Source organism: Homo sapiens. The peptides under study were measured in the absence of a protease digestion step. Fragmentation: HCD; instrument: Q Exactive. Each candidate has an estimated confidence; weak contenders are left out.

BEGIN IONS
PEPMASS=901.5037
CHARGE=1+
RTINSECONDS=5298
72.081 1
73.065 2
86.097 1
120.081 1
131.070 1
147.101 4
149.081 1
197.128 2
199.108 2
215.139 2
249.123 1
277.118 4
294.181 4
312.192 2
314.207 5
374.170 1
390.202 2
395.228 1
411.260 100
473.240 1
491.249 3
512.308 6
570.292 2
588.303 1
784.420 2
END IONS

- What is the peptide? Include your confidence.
  FEITPPVV (99%)

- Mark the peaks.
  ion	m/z
immonium V	72.081
immonium L/I	86.097
immonium F	120.081
int. PV	197.128
int. TP	199.108
int. IT	215.139
a2	249.123
b2	277.118
int. PPV	294.181
int. ITP	312.192
y3	314.207
b3	390.202
int. TPPV	395.228
y4	411.260
b4-H2O	473.240
b4	491.249
y5	512.308
b5-H2O	570.292
b5	588.303
b7	784.420

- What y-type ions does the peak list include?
  y3, y4 and y5.

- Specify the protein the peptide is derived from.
  Nucleophosmin (NPM1, P06748), residues 92 to 99.

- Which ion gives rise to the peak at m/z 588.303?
  The peak at m/z 588.303 is the ion b5, which here means the first 5 residues (FEITP), charge 1+.